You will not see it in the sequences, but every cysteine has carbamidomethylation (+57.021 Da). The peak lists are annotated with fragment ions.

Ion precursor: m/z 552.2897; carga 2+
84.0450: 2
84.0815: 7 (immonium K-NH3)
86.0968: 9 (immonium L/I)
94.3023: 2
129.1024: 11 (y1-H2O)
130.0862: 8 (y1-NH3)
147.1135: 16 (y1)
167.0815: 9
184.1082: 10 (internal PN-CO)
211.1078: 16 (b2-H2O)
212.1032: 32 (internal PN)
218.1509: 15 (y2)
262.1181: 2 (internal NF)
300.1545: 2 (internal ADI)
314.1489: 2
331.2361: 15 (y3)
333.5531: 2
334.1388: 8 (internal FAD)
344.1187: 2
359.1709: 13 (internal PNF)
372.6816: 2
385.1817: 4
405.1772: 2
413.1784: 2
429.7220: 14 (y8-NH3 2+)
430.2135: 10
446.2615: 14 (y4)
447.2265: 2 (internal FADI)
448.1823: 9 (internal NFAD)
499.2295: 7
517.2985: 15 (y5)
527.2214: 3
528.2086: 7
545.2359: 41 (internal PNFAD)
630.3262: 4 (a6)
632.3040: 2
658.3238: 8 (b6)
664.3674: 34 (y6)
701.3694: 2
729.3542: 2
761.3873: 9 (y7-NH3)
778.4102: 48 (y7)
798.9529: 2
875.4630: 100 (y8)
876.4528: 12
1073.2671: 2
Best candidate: (ac)-SVPNFADIAK, probability 99%
Mods: acetylation on the N-terminus; Molecular formula: C50H78N12O16; Precursor mass error: -0.9 ppm; Share of listed intensity explained: 85%; From protein: Mitochondrial outer membrane protein porin (BJF96_g2586, A0A2J8DCR5); Protein positions: 2-11; Organism: Verticillium dahliae; Measured neutral mass: 1102.565 Da

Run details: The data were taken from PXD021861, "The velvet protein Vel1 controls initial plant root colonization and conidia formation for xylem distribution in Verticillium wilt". In terms of species, the sample is from Verticillium dahliae JR2. Sample conditions: strain: JR2; material: mycelium; medium: potato dextrose medium; time: 72 h growth; extract: GFP-Trap affinity pull-down. Digestion enzyme: trypsin. Source instrument: Q Exactive HF. The software merged each recognised isotope cluster into one peak at charge 1.